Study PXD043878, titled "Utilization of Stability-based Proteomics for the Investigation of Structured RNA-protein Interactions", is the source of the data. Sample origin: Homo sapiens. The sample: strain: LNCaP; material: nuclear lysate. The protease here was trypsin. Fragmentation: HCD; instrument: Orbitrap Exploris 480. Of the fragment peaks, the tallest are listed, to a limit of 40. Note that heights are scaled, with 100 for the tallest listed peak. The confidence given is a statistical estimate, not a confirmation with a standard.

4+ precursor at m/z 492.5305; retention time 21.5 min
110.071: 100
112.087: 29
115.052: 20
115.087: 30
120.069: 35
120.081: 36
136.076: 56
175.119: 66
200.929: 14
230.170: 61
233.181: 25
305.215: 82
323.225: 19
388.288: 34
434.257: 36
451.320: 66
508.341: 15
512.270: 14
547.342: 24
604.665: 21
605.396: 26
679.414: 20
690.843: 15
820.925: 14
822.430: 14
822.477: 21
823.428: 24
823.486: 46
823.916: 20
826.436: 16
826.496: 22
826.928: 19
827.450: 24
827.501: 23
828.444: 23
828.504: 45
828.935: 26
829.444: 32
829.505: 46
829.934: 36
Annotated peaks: 305.215 is whole tag | 451.320 is y(1) | 434.257 is b(1) | 112.087 is Imm-R-NH3 | 605.396 is y(3) | 547.342 is b(2) | 508.341 is y(2)
Putative peptide: [+304.2071]-ELMRGEEGRPGK[+304.2071]
Reliability: probable, 90%
Modifications: a TMTpro tag on the N-terminus and a TMTpro tag on K12
Calculated monoisotopic mass: 1966.0915 Da
Bonds covered: 5 of 11
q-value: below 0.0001
Species: Homo sapiens
Measured neutral mass: 1966.093 Da
Order not shown by the fragments: M3-R9